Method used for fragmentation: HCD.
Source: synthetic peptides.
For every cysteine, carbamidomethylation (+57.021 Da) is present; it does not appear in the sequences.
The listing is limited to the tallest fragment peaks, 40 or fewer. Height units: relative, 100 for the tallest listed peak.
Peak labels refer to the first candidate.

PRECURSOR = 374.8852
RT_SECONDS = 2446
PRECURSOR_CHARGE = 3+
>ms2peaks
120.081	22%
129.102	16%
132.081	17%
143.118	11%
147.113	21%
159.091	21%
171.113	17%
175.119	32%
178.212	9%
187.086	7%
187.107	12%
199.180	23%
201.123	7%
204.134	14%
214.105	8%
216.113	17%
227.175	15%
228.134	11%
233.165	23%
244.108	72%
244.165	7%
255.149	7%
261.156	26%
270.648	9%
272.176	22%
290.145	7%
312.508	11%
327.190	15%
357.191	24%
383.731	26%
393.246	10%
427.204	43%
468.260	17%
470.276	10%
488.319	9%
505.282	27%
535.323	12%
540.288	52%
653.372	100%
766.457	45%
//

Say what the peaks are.
y1 175.119 | y2 290.145 | y3 427.204 | y3++ 214.105 | y4 540.288 | y4++ 270.648 | y5 653.372 | y5++ 327.190 | y6 766.457 | y6++ 383.731 | y8++ 505.282 | b2 171.113 | b3 357.191 | b4 470.276 | y7-NH3++ 468.260 | a2 143.118 | int IL-CO 199.180 | int GW-CO 216.113 | int IL 227.175 | int GW 244.108 | W immonium 159.091

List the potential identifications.
LGWILIHDR, probability 99%

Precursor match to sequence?
Calculation gives m/z 374.8855, hence an error of -0.7 ppm.